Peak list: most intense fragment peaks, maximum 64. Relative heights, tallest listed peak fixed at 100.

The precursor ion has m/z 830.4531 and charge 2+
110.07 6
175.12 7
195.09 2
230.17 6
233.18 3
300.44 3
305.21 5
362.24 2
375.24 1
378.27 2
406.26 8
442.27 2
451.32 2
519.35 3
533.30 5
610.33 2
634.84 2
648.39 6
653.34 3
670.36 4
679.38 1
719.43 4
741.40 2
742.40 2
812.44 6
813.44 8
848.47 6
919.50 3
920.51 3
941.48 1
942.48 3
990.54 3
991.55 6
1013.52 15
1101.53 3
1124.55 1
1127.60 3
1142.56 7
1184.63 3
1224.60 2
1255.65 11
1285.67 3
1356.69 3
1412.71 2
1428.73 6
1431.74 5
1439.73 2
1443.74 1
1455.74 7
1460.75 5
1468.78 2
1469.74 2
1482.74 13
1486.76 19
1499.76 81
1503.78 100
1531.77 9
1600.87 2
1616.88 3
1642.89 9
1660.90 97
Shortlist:
#1 [+304.2071]-TIEAEAAHGTVTR: 0.99
Formula: C64[13C]7H119N19[15N]2O24
Precursor mass error: +0.2 ppm
Matched intensity: 16%
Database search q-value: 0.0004
Protein's organism: Homo sapiens
Neutral mass: 1658.892 Da
Order taken from the database: V11-T12
Peak assignments:
110.07 6 imm(H)
175.12 7 y1
195.09 2 unknown
230.17 6 unknown
233.18 3 unknown
300.44 3 unknown
305.21 5 intact tag
362.24 2 unknown
375.24 1 y3
378.27 2 a1
406.26 8 b1
442.27 2 unknown
451.32 2 unknown
519.35 3 b2
533.30 5 y5
610.33 2 unknown
634.84 2 unknown
648.39 6 b3
653.34 3 y6-NH3
670.36 4 y6
679.38 1 unknown
719.43 4 b4
741.40 2 y7
742.40 2 unknown
812.44 6 y8
813.44 8 unknown
848.47 6 b5
919.50 3 b6
920.51 3 unknown
941.48 1 y9
942.48 3 unknown
990.54 3 b7
991.55 6 unknown
1013.52 15 unknown
1101.53 3 unknown
1124.55 1 unknown
1127.60 3 b8
1142.56 7 unknown
1184.63 3 b9
1224.60 2 unknown
1255.65 11 unknown
1285.67 3 b10
1356.69 3 unknown
1412.71 2 unknown
1428.73 6 unknown
1431.74 5 unknown
1439.73 2 unknown
1443.74 1 unknown
1455.74 7 unknown
1460.75 5 unknown
1468.78 2 unknown
1469.74 2 unknown
1482.74 13 unknown
1486.76 19 unknown
1499.76 81 unknown
1503.78 100 unknown
1531.77 9 unknown
1600.87 2 unknown
1616.88 3 unknown
1642.89 9 unknown
1660.90 97 unknown

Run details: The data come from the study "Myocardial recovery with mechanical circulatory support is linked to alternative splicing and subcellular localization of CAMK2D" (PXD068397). Organism(s): Homo sapiens. Digestion of the proteins employed trypsin. The instrument in this experiment was Q Exactive HF-X. Peaks come from MaxQuant's processed lists, in which most multiply charged fragments are given as 1+.